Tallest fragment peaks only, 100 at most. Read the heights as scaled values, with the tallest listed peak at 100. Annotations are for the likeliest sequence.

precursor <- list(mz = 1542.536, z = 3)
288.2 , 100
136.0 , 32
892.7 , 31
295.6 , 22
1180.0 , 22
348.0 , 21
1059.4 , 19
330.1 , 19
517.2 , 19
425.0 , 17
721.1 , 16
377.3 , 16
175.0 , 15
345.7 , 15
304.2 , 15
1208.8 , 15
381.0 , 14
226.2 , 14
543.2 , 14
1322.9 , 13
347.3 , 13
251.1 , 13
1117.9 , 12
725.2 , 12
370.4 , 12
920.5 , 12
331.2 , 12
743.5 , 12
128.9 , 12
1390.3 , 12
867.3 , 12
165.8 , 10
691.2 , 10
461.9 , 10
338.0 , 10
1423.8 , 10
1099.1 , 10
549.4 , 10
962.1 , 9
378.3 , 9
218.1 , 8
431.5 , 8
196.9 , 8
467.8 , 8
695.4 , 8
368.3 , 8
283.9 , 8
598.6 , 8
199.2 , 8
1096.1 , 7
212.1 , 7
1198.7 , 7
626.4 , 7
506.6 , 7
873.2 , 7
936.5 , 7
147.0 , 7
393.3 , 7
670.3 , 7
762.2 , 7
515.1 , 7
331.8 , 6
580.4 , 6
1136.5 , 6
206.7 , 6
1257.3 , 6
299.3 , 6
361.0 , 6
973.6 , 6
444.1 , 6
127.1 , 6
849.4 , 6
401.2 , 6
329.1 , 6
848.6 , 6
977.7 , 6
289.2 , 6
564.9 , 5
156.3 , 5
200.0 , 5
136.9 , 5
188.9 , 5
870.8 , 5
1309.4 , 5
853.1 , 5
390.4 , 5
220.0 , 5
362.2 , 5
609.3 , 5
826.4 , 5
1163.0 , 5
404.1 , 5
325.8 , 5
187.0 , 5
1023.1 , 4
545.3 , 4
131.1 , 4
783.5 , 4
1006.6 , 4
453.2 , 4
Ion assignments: no assignments
Ranked matches: no reliable match
Neutral mass: 4624.586 Da

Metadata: Origin (species): Mus musculus. The instrument in this experiment was Orbitrap Fusion Lumos. Low-resolution MS/MS; allow 0.5 m/z on fragment masses.